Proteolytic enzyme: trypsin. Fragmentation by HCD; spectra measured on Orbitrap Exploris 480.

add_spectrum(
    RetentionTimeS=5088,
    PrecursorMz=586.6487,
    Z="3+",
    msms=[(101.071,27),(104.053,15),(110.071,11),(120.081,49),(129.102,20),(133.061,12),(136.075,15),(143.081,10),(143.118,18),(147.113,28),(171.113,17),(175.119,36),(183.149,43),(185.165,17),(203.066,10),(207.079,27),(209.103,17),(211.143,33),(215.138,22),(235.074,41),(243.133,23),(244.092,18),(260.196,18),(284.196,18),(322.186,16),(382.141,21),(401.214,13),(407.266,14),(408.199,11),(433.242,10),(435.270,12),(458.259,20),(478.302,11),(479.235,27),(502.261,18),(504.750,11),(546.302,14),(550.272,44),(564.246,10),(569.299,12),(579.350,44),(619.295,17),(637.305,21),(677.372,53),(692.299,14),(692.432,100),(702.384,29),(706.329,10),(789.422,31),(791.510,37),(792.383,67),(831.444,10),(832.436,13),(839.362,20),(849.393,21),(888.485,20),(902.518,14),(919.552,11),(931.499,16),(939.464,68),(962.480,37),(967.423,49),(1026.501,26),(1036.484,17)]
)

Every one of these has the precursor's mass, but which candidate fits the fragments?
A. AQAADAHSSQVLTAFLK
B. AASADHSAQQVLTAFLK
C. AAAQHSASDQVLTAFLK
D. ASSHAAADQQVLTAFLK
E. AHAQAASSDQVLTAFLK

E = AHAQAASSDQVLTAFLK.

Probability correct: 0.90
Ions assigned: 101.071 is Imm-Q, 110.071 is Imm-H, 120.081 is Imm-F, 129.102 is y1-H2O, 147.113 is y1, 209.103 is b2, 260.196 is y2, 407.266 is y3, 408.199 is b4, 433.242 is int. LTAF, 478.302 is y4, 479.235 is b5, 550.272 is b6, 579.350 is y5, 619.295 is b7-H2O, 637.305 is b7, 692.432 is y6, 706.329 is b8-H2O, 791.510 is y7, 839.362 is b9, 919.552 is y8, 967.423 is b10
Further peaks fit a co-eluting peptide: GLIVSGVLSGNR (2+), giving 171.113 is b2, 175.119 is y1, 284.196 is b3, 546.302 is y5, 702.384 is y7, 789.422 is y8, 888.485 is y9